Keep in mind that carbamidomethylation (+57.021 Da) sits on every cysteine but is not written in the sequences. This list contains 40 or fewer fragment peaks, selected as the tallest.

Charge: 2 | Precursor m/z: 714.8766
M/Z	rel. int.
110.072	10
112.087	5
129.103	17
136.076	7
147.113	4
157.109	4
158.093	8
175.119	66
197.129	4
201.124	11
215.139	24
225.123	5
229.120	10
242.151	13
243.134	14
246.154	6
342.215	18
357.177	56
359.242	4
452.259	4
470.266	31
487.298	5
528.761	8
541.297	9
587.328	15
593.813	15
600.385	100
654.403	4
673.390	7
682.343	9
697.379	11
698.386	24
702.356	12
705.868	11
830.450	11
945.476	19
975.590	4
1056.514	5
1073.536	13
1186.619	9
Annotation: {"y1+ +R": 175.119, "y5+": 587.328, "y6+ +D": 702.356, "y7+ +K": 830.450, "y8+ +D": 945.476, "y9+ +Q": 1073.536, "y10+ +L": 1186.619, "y10++": 593.813, "b2+ +EI": 243.134, "y1-H2O+": 157.109, "y1-NH3+": 158.093, "y9-NH3+": 1056.514, "y9-NH3++": 528.761, "b2-H2O+": 225.123, "a2+": 215.139, "prec-H2O++": 705.868, "internal LQD": 357.177, "Imm-R-NH3": 112.087}
Candidates, best first:
* EILQDKDGLNQR (confident)
Modified residues: none | Backbone bonds with an ion: 7 of 11 | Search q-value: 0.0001 | From protein: Nucleolar protein 6 (NOL6, Q9H6R4) | Species: Homo sapiens | Order taken from the database: E1-I2, G8-Q11

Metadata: The sample was sourced from Homo sapiens. Conditions of this sample: material: integrin adhesion complexes from keratinocytes; time: 72 h culture; extract: DTBP-crosslinked integrin adhesion complex isolation, in-gel trypsin digestion. The peptides come from proteins digested with trypsin. The mass spectrometer used for acquisition was Q Exactive HF.